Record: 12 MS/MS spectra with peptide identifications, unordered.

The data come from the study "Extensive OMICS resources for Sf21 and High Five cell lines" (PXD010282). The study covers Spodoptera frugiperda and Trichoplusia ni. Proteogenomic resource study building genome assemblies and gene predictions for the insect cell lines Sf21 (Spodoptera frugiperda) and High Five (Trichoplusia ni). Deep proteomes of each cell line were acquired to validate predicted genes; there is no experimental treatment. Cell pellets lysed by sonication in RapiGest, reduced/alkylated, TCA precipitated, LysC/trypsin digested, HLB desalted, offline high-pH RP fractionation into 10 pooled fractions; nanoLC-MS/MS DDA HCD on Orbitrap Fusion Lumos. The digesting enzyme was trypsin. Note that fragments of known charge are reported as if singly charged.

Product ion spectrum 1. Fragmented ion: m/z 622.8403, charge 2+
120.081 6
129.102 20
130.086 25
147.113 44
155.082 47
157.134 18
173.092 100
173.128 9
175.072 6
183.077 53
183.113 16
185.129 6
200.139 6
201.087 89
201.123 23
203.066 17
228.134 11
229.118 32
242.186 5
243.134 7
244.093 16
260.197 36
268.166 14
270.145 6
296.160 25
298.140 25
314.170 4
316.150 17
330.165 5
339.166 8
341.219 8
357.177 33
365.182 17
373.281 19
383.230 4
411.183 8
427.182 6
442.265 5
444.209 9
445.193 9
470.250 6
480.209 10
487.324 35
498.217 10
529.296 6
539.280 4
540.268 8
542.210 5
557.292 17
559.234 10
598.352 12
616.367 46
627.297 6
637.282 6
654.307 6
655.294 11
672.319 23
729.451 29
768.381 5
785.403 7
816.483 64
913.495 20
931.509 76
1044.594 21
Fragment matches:
ion	m/z
y_1-H2O	129.102
y_1-NH3	130.086
y_1	147.113
internal AL-CO	157.134
a_2	173.092
internal SL-CO	173.128
internal DS-CO	175.072
b_2-H2O	183.077
internal SL-H2O	183.113
internal AL	185.129
internal NL-CO	200.139
b_2	201.087
internal SL	201.123
internal DS	203.066
internal NL	228.134
internal LD	229.118
y_2-H2O	242.186
internal LE	243.134
internal EN	244.093
y_2	260.197
b_3-H2O	296.160
internal LDS-H2O	298.140
b_3	314.170
internal LDS	316.150
internal SLE	330.165
internal LEN-H2O	339.166
internal NLL	341.219
internal LEN	357.177
y_3	373.281
b_4-H2O	411.183
internal SLEN	444.209
internal DSLE	445.193
y_4	487.324
b_5-H2O	498.217
y_5-H2O	598.352
y_5	616.367
y_6	729.451
y_7	816.483
y_8-H2O	913.495
y_8	931.509
y_9	1044.594
Interpretation: EALDSLENLLK (confident, 99%)
Mods: none | Stretches of unproven order: E1-A2

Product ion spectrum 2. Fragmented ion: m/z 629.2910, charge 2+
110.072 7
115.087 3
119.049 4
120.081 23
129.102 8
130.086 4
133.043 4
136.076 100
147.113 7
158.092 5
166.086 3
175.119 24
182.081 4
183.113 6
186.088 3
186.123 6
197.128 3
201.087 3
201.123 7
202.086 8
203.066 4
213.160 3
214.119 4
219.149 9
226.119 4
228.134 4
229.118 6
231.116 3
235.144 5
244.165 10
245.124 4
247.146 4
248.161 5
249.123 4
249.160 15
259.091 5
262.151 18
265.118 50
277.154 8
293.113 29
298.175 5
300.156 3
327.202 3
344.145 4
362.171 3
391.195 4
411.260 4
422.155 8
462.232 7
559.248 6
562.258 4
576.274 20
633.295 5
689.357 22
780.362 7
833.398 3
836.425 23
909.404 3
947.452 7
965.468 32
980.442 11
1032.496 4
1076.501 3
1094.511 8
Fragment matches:
ion	m/z
immonium F	120.081
immonium Y	136.076
y_1-NH3	158.092
y_1	175.119
internal NA	186.088
internal AE	201.087
internal LN	228.134
y_2-NH3	245.124
internal EE	259.091
y_2	262.151
a_2	265.118
b_2	293.113
y_3	391.195
b_3	422.155
y_4	462.232
y_5-NH3	559.248
y_5	576.274
y_6	689.357
y_7	836.425
y_8-H2O	947.452
y_8	965.468
y_9-H2O	1076.501
y_9	1094.511
Interpretation: YEEFLNAESR (confident, 99%)
Mods: none | Stretches of unproven order: none

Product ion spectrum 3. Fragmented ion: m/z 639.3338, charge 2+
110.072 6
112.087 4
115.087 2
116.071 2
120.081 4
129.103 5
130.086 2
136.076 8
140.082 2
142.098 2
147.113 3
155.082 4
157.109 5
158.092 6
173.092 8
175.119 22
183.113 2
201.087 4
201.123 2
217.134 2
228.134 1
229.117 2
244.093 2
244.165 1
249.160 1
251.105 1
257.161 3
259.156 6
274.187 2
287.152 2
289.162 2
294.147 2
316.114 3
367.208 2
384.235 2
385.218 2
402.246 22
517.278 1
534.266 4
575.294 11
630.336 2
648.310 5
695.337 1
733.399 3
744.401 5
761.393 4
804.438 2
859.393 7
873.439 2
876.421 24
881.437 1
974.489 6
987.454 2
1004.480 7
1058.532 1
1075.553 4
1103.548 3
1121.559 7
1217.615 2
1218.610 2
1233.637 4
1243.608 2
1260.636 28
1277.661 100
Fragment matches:
ion	m/z
immonium R-NH3	112.087
immonium F	120.081
y_1-H2O	157.109
y_1-NH3	158.092
y_1	175.119
y_2-NH3	257.161
y_2	274.187
b_2-NH3	287.152
y_3-H2O	384.235
y_3-NH3	385.218
y_3	402.246
y_4	517.278
b_4	534.266
b_5	648.310
a_6	733.399
y_6	744.401
b_6	761.393
b_7-NH3	859.393
y_7	873.439
b_7	876.421
y_8	974.489
b_8-NH3	987.454
b_8	1004.480
a_9	1075.553
b_9	1103.548
y_9	1121.559
precursor	1277.661
Interpretation: RFTENLDQVR (confident, 99%)
Mods: none | Stretches of unproven order: none

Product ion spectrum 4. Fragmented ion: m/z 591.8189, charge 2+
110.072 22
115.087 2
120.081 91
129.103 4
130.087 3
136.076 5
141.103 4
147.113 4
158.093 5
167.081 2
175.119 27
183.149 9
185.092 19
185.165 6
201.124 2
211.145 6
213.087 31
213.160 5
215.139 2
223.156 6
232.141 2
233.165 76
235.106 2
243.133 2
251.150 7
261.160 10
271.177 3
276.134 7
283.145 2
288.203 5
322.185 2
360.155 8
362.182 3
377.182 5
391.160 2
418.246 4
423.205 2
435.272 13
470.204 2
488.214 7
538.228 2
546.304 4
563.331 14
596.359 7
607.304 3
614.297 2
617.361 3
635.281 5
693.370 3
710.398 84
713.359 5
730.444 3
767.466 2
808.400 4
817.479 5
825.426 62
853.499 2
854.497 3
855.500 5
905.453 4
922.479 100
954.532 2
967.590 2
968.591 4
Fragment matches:
ion	m/z
immonium F	120.081
y_1-NH3	158.093
y_1	175.119
internal IP-CO	183.149
internal PD-CO	185.092
internal IP	211.145
internal PD	213.087
a_2	233.165
b_2	261.160
y_2-NH3	271.177
internal FQ	276.134
y_2	288.203
internal PDF	360.155
internal DFQ	391.160
y_3-NH3	418.246
internal FQF	423.205
y_3	435.272
internal PDFQ	488.214
internal DFQF	538.228
y_4-NH3	546.304
y_4	563.331
internal PDFQF	635.281
y_5-NH3	693.370
y_5	710.398
y_6-NH3	808.400
y_6	825.426
y_7-NH3	905.453
y_7	922.479
Interpretation: FIPDFQFLR (confident, 99%)
Mods: none | Stretches of unproven order: F1-I2

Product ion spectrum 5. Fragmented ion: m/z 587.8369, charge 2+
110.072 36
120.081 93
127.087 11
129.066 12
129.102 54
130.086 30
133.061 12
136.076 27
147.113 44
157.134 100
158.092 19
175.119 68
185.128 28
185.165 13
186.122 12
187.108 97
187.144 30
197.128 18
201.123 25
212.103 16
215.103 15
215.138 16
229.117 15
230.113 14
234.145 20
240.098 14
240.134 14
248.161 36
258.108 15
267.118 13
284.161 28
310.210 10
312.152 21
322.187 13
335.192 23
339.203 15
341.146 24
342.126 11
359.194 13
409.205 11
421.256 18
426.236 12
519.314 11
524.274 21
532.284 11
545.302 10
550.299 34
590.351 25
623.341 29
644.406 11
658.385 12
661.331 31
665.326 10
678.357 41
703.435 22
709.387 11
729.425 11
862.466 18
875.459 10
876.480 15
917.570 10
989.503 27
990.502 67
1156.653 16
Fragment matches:
ion	m/z
y_1-H2O	129.102
y_1-NH3	130.086
y_1	147.113
a_2	230.113
y_2	234.145
b_2-H2O	240.098
b_2	258.108
y_3	335.192
b_3-H2O	341.146
b_3-NH3	342.126
y_5	519.314
y_6	590.351
y_7	703.435
b_7-H2O	709.387
y_9	917.570
Interpretation: QETLLAALTSK (confident, 99%)
Mods: none | Stretches of unproven order: Q1-E2, T3-L4, A7-L8

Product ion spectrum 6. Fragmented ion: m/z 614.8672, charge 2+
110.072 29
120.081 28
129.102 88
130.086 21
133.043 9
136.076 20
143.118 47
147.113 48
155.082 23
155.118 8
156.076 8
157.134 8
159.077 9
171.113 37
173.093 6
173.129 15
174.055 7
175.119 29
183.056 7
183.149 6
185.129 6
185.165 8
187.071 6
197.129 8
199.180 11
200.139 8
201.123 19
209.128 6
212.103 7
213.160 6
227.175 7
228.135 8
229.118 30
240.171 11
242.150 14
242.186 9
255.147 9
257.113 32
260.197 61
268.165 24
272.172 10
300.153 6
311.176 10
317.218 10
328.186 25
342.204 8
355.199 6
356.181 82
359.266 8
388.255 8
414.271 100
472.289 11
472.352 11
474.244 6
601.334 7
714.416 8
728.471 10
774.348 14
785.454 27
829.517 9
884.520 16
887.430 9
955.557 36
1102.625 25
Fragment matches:
ion	m/z
y_1-H2O	129.102
y_1-NH3	130.086
a_2	143.118
y_1	147.113
b_2	171.113
b_3	242.150
y_3	317.218
y_4	388.255
y_8	728.471
y_9	829.517
Interpretation: AVASATGALVAAVK (confident, 99%)
Mods: none | Stretches of unproven order: A1-V2, S4-A5, G7-V10, A12-V13

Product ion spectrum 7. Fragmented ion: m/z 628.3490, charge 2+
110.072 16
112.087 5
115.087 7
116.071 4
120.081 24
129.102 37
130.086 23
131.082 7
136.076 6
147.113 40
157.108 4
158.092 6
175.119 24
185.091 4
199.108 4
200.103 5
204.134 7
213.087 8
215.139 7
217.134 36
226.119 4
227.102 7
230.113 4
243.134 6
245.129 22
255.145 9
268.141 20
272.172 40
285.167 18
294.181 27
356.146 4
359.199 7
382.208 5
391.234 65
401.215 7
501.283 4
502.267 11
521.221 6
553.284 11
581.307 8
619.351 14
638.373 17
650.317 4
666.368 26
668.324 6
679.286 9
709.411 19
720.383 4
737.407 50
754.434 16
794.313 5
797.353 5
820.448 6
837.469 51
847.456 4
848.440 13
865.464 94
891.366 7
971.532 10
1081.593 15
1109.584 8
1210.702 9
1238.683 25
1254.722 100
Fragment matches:
ion	m/z
immonium R-NH3	112.087
immonium F	120.081
y_1-H2O	129.102
y_1-NH3	130.086
y_1	147.113
internal AQ	200.103
internal PF-CO	217.134
internal QP	226.119
internal PF	245.129
b_2-NH3	268.141
b_2	285.167
y_2	294.181
internal PGNL	382.208
y_3	391.234
y_4-H2O	501.283
y_4-NH3	502.267
b_5	553.284
internal PGNLAQ	581.307
a_6	638.373
b_6	666.368
a_7	709.411
b_7-NH3	720.383
b_7	737.407
a_8	837.469
b_8-H2O	847.456
b_8-NH3	848.440
b_8	865.464
y_9	971.532
a_10	1081.593
b_10	1109.584
Interpretation: QRPGNLAQPFK (confident, 99%)
Mods: none | Stretches of unproven order: Q1-R2, P3-N5

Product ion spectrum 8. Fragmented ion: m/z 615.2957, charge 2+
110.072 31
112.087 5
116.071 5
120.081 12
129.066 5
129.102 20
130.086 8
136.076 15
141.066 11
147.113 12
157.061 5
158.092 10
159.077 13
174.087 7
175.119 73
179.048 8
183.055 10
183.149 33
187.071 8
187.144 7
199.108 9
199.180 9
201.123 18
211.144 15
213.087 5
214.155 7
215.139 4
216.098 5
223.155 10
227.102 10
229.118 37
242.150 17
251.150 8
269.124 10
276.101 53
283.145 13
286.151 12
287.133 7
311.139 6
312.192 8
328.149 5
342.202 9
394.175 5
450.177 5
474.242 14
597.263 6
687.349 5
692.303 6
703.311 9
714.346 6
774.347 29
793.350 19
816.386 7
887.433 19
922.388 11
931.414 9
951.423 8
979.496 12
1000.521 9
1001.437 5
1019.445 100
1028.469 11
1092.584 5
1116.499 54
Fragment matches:
ion	m/z
immonium R-NH3	112.087
y_1-NH3	158.092
y_1	175.119
a_2	183.149
b_2	211.144
internal PET	328.149
y_3	450.177
y_5	692.303
y_6	793.350
y_7	922.388
y_8-H2O	1001.437
y_8	1019.445
y_9	1116.499
Interpretation: LPPETLEC(cam)DR (confident, 99%)
Mods: carbamidomethylation on C8 | Stretches of unproven order: L6-E7, C8-D9

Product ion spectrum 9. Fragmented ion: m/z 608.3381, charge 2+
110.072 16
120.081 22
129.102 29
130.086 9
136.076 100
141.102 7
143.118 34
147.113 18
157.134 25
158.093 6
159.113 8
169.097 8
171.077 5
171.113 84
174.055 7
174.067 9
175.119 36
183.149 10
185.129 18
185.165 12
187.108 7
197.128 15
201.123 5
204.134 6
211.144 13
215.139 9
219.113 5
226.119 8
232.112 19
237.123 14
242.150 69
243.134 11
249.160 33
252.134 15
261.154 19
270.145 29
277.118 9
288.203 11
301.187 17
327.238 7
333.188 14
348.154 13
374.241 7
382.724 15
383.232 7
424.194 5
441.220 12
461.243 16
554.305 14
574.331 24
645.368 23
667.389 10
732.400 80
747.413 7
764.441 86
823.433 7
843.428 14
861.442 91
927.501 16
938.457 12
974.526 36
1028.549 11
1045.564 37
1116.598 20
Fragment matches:
ion	m/z
a_2	143.118
internal AL-CO	157.134
y_1-NH3	158.093
b_2	171.113
y_1	175.119
internal AL	185.129
internal LE-CO	215.139
b_3	242.150
internal LE	243.134
y_3	333.188
y_4	461.243
y_5	574.331
y_6	645.368
y_7	732.400
y_8-H2O	843.428
y_8	861.442
y_9	974.526
y_10	1045.564
y_11	1116.598
Interpretation: VAALESALQASR (confident, 99%)
Mods: none | Stretches of unproven order: A10-S11

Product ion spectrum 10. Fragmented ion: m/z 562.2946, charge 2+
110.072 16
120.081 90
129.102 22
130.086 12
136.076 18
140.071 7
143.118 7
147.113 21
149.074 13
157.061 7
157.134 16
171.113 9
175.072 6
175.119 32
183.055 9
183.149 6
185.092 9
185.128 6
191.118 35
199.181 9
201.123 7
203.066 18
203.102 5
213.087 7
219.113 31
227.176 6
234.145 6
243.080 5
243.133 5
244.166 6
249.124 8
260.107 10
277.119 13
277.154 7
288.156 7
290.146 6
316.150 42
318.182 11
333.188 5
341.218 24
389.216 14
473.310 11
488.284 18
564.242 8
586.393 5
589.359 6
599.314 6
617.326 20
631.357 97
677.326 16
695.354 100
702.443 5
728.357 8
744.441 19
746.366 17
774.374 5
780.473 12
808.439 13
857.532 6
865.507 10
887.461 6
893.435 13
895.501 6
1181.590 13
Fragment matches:
ion	m/z
immonium Y	136.076
a_2	175.072
y_1	175.119
b_2	203.066
a_3	288.156
b_3	316.150
y_5-CH4SO	631.357
y_5	695.354
y_6-CH4SO	744.441
y_6	808.439
Interpretation: SDILPM(ox)LYR (confident, 98%)
Mods: oxidation on M6 | Stretches of unproven order: S1-D2, P5-Y8

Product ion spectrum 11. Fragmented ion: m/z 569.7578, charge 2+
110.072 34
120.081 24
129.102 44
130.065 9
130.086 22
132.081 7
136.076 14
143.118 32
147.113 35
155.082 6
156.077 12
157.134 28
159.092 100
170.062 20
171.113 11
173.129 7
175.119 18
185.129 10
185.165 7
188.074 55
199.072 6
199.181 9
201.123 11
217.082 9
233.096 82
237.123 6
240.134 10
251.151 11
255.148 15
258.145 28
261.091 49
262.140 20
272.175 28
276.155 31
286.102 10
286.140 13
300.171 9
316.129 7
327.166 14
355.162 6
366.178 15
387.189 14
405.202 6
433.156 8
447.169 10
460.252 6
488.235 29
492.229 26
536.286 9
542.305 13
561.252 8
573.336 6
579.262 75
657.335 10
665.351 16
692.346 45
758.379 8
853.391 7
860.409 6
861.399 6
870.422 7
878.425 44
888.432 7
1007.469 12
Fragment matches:
ion	m/z
y_1-H2O	129.102
y_1-NH3	130.086
y_1	147.113
immonium W	159.092
internal LS-CO	173.129
internal SE-H2O	199.072
internal LS	201.123
internal SE	217.082
a_2	233.096
y_2-H2O	258.145
b_2	261.091
internal WL-CO	272.175
y_2	276.155
internal WL	300.171
internal EW	316.129
y_3-H2O	387.189
y_3	405.202
internal SSEE	433.156
b_3	447.169
y_4	492.229
y_5	579.262
y_6	692.346
y_7-H2O	860.409
y_7-NH3	861.399
y_7	878.425
y_8	1007.469
Interpretation: MEWLSSEEK (confident, 99%)
Mods: none | Stretches of unproven order: none

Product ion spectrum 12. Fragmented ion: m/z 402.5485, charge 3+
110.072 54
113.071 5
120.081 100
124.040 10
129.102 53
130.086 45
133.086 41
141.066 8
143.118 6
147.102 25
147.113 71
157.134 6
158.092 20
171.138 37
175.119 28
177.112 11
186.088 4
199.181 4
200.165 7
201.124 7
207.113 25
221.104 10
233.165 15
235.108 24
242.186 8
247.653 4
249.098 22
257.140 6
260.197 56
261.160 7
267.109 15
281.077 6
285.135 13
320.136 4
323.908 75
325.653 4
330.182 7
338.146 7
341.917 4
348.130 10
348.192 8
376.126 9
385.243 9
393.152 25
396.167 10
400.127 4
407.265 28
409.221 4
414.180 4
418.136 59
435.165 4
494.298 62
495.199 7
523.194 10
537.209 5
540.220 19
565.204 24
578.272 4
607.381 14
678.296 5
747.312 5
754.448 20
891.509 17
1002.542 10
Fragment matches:
ion	m/z
immonium H	110.072
immonium F	120.081
y_1-H2O	129.102
y_1-NH3	130.086
y_1	147.113
a_2	158.092
b_2	186.088
internal LS	201.124
internal SF-CO	207.113
internal FL-CO	233.165
internal SF	235.108
y_2-H2O	242.186
y_4²⁺	247.653
internal EH-H2O	249.098
internal HF-CO	257.140
y_2	260.197
internal FL	261.160
internal EH	267.109
internal HF	285.135
internal AEH-H2O	320.136
internal FLS-H2O	330.182
internal AEH	338.146
internal FLS	348.192
internal EHF-H2O	396.167
y_3	407.265
internal EHF	414.180
b_4-NH3	435.165
y_4	494.298
y_5	607.381
y_6	754.448
y_7	891.509
y_8-H2O	1002.542
Interpretation: NAEHFLSFLK (confident, 99%)
Mods: none | Stretches of unproven order: N1-A2